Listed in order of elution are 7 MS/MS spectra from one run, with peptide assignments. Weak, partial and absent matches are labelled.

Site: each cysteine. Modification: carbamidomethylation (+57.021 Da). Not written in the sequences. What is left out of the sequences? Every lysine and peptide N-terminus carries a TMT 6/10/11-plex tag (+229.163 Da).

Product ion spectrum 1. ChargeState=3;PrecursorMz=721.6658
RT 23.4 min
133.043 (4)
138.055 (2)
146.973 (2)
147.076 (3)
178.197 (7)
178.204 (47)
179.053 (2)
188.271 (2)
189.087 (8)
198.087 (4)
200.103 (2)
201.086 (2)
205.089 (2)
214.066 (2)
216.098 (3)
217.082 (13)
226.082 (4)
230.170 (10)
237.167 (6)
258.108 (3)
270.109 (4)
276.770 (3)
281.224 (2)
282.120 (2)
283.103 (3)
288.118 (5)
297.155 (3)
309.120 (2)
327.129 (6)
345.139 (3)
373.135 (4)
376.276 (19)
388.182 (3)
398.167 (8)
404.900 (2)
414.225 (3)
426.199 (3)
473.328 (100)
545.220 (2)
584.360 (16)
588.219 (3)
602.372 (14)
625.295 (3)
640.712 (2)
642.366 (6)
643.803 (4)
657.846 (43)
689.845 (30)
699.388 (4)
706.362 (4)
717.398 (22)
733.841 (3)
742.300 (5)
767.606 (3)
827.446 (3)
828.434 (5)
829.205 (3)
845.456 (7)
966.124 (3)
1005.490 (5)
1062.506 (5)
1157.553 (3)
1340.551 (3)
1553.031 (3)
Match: no confident match

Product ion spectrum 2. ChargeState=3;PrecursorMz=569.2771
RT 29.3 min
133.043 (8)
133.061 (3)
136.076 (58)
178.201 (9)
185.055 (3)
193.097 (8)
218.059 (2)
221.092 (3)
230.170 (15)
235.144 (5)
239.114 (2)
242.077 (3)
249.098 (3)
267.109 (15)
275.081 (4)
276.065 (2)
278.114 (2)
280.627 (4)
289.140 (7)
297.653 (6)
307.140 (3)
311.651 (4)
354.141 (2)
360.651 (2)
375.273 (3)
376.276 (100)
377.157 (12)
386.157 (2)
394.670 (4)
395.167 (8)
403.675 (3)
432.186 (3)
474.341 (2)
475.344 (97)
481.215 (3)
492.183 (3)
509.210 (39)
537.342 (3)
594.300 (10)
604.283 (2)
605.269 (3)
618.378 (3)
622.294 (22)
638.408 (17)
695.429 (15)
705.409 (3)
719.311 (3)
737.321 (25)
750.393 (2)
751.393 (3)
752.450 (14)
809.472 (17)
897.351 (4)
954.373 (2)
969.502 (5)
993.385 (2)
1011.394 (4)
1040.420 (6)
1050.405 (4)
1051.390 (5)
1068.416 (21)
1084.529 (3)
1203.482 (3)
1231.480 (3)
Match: not identified

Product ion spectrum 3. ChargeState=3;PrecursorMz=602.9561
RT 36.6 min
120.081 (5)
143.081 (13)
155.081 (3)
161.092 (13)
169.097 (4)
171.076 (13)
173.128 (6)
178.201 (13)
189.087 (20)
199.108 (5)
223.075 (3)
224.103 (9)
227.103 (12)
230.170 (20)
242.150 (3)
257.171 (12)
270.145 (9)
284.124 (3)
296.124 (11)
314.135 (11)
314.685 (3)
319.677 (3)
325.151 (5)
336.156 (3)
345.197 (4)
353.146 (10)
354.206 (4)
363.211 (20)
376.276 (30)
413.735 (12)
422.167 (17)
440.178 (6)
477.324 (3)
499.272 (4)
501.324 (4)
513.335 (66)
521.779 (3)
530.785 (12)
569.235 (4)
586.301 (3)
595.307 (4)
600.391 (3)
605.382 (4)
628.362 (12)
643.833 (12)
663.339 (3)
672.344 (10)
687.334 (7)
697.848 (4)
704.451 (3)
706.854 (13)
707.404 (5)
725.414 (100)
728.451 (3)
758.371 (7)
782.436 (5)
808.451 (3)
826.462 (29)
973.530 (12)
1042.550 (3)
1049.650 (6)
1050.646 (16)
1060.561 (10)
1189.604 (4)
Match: unidentified
Part of the spectrum fits: GTLVQTK (2+), giving y1 376.276, y2 477.324, b3 501.324, b4 600.391, y3 605.382, y4 704.451, b5 728.451

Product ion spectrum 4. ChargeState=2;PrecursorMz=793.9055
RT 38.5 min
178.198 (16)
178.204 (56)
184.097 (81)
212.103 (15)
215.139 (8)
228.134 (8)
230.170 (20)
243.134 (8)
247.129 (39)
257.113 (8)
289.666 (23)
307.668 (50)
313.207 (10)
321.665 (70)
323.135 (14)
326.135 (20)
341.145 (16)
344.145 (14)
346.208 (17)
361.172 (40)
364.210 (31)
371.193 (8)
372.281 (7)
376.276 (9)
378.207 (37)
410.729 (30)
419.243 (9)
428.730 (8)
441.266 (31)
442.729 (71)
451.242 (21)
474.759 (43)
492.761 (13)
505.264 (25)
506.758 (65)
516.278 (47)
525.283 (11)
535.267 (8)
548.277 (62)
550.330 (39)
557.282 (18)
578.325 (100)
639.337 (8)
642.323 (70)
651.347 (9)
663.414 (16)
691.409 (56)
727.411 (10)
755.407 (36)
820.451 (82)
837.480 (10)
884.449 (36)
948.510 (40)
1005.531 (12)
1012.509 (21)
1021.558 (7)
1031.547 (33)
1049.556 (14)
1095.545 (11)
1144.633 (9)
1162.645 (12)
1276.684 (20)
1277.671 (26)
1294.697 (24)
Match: unassigned

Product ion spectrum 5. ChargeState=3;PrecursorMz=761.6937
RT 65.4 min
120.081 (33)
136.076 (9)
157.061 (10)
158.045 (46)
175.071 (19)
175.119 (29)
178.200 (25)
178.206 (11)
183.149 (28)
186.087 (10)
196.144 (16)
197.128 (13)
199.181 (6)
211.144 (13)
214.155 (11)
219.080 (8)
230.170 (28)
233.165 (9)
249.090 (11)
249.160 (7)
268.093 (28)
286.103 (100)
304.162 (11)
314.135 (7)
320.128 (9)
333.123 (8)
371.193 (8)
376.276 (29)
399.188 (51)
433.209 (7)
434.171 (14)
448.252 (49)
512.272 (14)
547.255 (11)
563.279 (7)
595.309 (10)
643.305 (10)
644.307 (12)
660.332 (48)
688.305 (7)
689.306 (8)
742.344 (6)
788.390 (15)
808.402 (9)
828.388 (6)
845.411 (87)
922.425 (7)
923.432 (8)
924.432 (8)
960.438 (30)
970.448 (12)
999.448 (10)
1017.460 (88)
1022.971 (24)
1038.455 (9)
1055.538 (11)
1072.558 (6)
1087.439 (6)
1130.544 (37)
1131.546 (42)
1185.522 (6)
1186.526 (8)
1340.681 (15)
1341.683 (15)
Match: no peptide assigned

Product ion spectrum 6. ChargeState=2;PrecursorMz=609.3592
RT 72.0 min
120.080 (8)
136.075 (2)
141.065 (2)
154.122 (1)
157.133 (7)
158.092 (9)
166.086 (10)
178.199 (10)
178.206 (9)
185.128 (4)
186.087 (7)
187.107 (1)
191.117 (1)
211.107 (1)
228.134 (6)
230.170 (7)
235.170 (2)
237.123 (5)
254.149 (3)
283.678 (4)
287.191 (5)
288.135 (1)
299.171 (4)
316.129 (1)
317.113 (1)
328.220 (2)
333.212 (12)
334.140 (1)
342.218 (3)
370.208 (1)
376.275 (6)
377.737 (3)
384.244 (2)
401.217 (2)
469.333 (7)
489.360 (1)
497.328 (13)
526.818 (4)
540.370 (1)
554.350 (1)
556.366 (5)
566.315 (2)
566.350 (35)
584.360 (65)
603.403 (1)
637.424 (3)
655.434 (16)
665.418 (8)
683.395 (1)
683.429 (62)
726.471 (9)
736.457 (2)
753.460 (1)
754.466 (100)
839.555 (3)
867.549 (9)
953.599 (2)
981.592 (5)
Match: unassigned

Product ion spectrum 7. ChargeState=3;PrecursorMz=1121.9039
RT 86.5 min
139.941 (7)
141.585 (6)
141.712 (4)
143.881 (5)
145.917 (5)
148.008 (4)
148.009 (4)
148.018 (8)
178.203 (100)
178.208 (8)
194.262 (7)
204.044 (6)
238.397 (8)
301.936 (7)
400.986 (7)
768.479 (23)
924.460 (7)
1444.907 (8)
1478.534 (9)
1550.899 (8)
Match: no confident match

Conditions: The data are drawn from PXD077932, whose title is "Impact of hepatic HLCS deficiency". The biological material was derived from Mus musculus. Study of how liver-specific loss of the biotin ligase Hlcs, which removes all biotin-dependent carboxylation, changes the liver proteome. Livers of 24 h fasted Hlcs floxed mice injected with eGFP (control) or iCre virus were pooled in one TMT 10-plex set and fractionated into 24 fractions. Experimental condition: run type: fraction series; material: liver; genotype: Hlcs floxed; time: 24 h fasted; tmt mix: eGFP-injected control and iCre-injected Hlcs liver knockout; fraction: 9. Proteins were subjected to digestion with trypsin. Recorded with HCD fragmentation (instrument: Orbitrap Fusion Lumos).